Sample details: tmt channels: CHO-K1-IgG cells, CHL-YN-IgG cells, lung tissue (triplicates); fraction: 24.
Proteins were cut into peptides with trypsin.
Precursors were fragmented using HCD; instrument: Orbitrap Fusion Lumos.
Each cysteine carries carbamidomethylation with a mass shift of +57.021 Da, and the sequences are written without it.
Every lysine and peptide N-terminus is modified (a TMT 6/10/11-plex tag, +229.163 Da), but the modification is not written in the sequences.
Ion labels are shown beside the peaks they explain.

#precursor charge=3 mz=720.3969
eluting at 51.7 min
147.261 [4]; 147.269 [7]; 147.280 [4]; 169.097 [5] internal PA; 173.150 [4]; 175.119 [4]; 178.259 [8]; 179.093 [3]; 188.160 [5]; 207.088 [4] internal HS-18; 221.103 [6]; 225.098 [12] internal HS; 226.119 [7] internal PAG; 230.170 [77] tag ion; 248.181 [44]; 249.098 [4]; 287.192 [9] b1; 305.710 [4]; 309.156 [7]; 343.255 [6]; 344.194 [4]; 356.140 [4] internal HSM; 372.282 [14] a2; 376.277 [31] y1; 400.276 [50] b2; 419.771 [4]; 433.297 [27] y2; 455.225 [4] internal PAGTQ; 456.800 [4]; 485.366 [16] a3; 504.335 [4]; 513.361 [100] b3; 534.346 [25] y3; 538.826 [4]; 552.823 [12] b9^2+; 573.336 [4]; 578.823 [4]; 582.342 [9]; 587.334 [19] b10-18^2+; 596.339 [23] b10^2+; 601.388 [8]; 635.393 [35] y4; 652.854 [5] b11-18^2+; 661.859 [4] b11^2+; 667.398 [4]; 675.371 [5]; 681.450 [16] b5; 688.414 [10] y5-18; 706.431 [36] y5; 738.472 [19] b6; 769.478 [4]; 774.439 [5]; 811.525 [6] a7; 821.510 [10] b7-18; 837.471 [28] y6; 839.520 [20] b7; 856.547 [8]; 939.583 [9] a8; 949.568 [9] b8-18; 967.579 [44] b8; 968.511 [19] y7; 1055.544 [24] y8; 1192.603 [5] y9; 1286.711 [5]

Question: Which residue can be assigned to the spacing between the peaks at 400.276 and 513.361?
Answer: It works out to 113.085, which fits leucine or isoleucine (L/I) (residue mass 113.084).

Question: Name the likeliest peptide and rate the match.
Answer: {"GLIPAGTQHSMMATTGK": "very strong"}

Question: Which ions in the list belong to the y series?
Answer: y1, y2, y3, y4, y5, y6, y7, y8 and y9.

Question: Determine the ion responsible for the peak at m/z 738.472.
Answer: You are looking at b6 at m/z 738.472, which corresponds to the first 6 residues (GLIPAG), charge 1+.